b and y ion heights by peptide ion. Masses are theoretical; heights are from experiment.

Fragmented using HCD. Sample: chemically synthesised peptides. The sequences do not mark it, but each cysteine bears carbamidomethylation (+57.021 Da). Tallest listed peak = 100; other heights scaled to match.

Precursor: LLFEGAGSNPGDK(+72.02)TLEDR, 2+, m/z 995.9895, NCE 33
175.119 <20> y1
227.175 <27> b2
290.146 <10> y2
374.244 <5> b3
419.188 <8> y3
532.273 <8> y4
551.772 <12> y9++
633.320 <12> y5
833.436 <24> y6
948.463 <8> y7
1005.485 <10> y8
1102.537 <100> y9
1216.580 <19> y10
1303.612 <17> y11
1360.634 <39> y12
1431.671 <14> y13
1488.693 <32> y14
1617.735 <9> y15
1764.803 <5> y16

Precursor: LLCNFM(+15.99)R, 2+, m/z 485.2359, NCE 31
175.119 <48> y1
227.175 <91> b2
292.136 <1> y4++
322.154 <24> y2
387.206 <1> b3
469.223 <43> y3
583.266 <100> y4
648.317 <1> b5
795.353 <1> b6
856.380 <1> y6

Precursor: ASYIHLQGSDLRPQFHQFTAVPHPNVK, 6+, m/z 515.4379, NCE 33
147.113 <17> y1
159.076 <17> b2
229.142 <9> y4++
246.181 <5> y2
346.198 <36> y6++
395.732 <5> y7++
407.216 <7> b7++
457.277 <100> y4
594.336 <12> y5
691.389 <59> y6
709.357 <8> b18+++
743.040 <6> b19+++
759.063 <17> y20+++
790.457 <9> y7
861.494 <11> y8
962.542 <12> y9
1109.610 <7> y10

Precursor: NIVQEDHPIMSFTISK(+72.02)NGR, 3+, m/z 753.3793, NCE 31
175.119 <78> y1
228.134 <100> b2
232.140 <7> y2
327.203 <8> b3
346.183 <9> y3
373.711 <11> y6++
418.698 <6> b7++
455.261 <2> b4
546.299 <23> y4
633.331 <38> y5
711.874 <5> y12++
746.416 <16> y6
756.861 <3> b13++
780.404 <14> y13++
813.403 <3> b14++
836.390 <2> b7
837.917 <21> y14++
847.463 <49> y7
933.442 <2> b8
966.468 <3> y16++
994.532 <4> y8
1016.002 <33> y17++
1046.526 <2> b9
1081.564 <22> y9
1177.567 <6> b10
1212.604 <6> y10
1325.688 <4> y11
1422.741 <46> y12

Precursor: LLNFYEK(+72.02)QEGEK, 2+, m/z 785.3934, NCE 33
147.113 <31> y1
227.175 <66> b2
333.177 <33> y3
341.218 <52> b3
462.219 <38> y4
590.278 <34> y5
672.309 <7> y10++
790.394 <62> y6
919.437 <69> y7
1082.500 <100> y8
1229.568 <46> y9
1343.611 <52> y10

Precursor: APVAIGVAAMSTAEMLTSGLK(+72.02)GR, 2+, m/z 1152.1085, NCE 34
169.097 <27> b2
175.119 <59> y1
268.166 <100> b3
339.203 <96> b4
452.287 <21> b5
509.308 <27> b6
602.362 <15> y5
608.377 <16> b7
679.414 <19> b8
689.394 <20> y6
750.451 <13> b9
790.442 <23> y7
903.526 <18> y8
1034.566 <28> y9
1069.571 <13> b12
1163.609 <36> y10
1234.646 <28> y11
1335.694 <41> y12
1422.726 <70> y13
1553.766 <60> y14
1624.803 <56> y15
1695.840 <93> y16
1794.909 <23> y17
1851.930 <70> y18

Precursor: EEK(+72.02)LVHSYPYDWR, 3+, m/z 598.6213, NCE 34
175.119 <23> y1
259.092 <2> b2
361.198 <100> y2
368.674 <12> y5++
450.206 <1> y6++
459.209 <3> b3
476.225 <10> y3
562.251 <12> y8++
611.786 <2> y9++
639.289 <14> y4
659.819 <1> b10++
668.328 <2> y10++
736.341 <55> y5
768.386 <6> y11++
895.452 <2> b7
899.405 <12> y6
986.437 <23> y7
1123.496 <8> y8
1222.564 <2> y9

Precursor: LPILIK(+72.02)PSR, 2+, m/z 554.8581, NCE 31
175.119 <22> y1
211.144 <78> b2
324.228 <60> b3
359.204 <29> y3
393.248 <4> y6++
437.312 <15> b4
498.316 <67> y8++
550.396 <3> b5
559.320 <49> y4
672.404 <80> y5
785.488 <100> y6
898.572 <56> y7
995.625 <3> y8

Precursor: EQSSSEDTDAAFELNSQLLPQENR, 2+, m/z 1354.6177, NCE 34
175.119 <20> y1
289.162 <11> y2
643.316 <100> y5
756.400 <18> y6
869.484 <7> y7
997.543 <5> y8
1084.575 <9> y9
1198.617 <11> y10
1311.702 <15> y11
1440.744 <16> y12
1587.812 <10> y13
1658.850 <5> y14

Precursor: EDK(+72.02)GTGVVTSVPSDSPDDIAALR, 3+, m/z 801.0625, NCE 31
175.119 <21> y1
245.077 <1> b2
288.203 <4> y2
330.645 <1> b6++
359.240 <3> y3
380.180 <6> b7++
429.714 <22> b8++
430.277 <5> y4
435.738 <3> y8++
445.193 <4> b3
480.238 <5> b9++
502.214 <2> b4
523.754 <1> b10++
543.361 <14> y5
573.288 <2> b11++
603.262 <1> b5
628.810 <52> y12++
658.388 <11> y6
660.284 <7> b6
678.344 <1> y13++
759.352 <31> b7
766.360 <2> b15++
772.384 <4> y15++
773.415 <5> y7
858.420 <11> b8
870.468 <26> y8
871.452 <11> y17++
957.500 <22> y9
959.468 <4> b9
1046.500 <2> b10
1072.527 <14> y10
1159.559 <14> y11
1242.621 <1> b12
1256.612 <100> y12
1329.653 <1> b13
1355.680 <1> y13
1442.712 <1> y14

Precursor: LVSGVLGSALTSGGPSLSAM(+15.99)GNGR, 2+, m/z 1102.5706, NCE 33
175.119 <100> y1
213.160 <14> b2
232.140 <43> y2
300.192 <18> b3
357.213 <25> b4
456.282 <17> b5

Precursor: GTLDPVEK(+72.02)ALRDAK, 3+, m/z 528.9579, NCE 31
147.113 <29> y1
159.076 <40> b2
218.150 <41> y2
333.177 <5> y3
387.187 <6> b4
489.278 <14> y4
492.256 <3> b9++
501.783 <17> y8++
551.317 <16> y9++
583.309 <2> b6
599.843 <100> y10++
602.362 <9> y5
657.357 <55> y11++
673.399 <13> y6
712.351 <11> b7
713.899 <22> y12++
873.515 <17> y7
1002.558 <22> y8
1096.589 <1> b10
1101.626 <2> y9
1198.679 <2> y10
1313.706 <2> y11

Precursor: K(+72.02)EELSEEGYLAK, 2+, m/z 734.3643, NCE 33
147.113 <34> y1
218.150 <31> y2
330.166 <91> b2
331.234 <27> y3
459.209 <100> b3
494.297 <15> y4
551.319 <29> y5
572.293 <9> b4
680.361 <24> y6
809.404 <23> y7
896.436 <80> y8
974.431 <9> b8
1009.520 <51> y9
1137.495 <5> b9
1138.563 <83> y10
1250.579 <6> b10
1267.605 <46> y11

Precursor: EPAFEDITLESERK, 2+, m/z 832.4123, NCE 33
147.113 <7> y1
227.103 <7> b2
298.140 <9> b3
303.214 <14> y2
431.735 <2> y7++
432.257 <6> y3
445.208 <9> b4
488.277 <2> y8++
519.289 <36> y4
545.791 <2> y9++
610.312 <7> y10++
648.331 <37> y5
683.846 <9> y11++
689.278 <3> b6
719.365 <5> y12++
761.415 <38> y6
767.891 <10> y13++
802.362 <2> b7
862.463 <100> y7
975.547 <42> y8
1016.494 <2> b9
1090.574 <79> y9
1219.616 <66> y10
1366.685 <28> y11
1437.722 <20> y12